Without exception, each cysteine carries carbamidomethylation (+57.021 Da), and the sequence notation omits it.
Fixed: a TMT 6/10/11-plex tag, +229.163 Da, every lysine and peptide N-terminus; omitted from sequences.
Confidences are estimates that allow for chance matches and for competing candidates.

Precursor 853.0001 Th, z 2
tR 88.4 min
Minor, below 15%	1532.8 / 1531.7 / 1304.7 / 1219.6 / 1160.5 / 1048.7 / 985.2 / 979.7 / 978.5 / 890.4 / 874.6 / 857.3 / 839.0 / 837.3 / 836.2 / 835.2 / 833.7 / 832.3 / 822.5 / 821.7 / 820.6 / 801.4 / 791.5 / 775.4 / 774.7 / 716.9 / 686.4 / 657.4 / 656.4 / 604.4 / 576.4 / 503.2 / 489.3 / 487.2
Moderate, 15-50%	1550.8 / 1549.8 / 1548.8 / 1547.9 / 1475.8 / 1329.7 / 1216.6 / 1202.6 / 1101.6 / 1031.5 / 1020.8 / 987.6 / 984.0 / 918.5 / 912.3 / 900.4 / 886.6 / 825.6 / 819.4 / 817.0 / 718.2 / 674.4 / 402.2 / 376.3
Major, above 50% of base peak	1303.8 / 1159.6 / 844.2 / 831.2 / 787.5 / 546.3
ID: GDTTNTVLQGLK, probability 99%
Mass error: +1.9 ppm
Bonds covered: 10 of 11
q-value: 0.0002
Species: Homo sapiens
Neutral mass: 1703.986 Da
Matched peaks: y1+ = 376.3 | b2+ = 402.2 | y2+ = 489.3 | b3+ = 503.2 | y3+ = 546.3 | a4+ = 576.4 | b4+ = 604.4 | y4-H2O+ = 656.4 | y4-NH3+ = 657.4 | y4+ = 674.4 | b5+ = 718.2 | y5+ = 787.5 | b6-H2O+ = 801.4 | b6+ = 819.4 | b6+ isotope = 820.6 | precursor-H2O++ = 844.2 | y6+ = 886.6 | a7+ = 890.4 | b7-H2O+ = 900.4 | b7+ = 918.5 | y7+ = 987.6 | b8+ = 1031.5 | y8+ = 1101.6 | b9+ = 1159.6 | b9+ isotope = 1160.5 | y9+ = 1202.6 | b10+ = 1216.6 | y10+ = 1303.8 | y10+ isotope = 1304.7 | b11+ = 1329.7

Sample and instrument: This sample is of Homo sapiens origin. The peptides result from digestion with trypsin. Spectra were recorded on Orbitrap Fusion using CID fragmentation. MS2 resolution: low (0.5 m/z tolerance).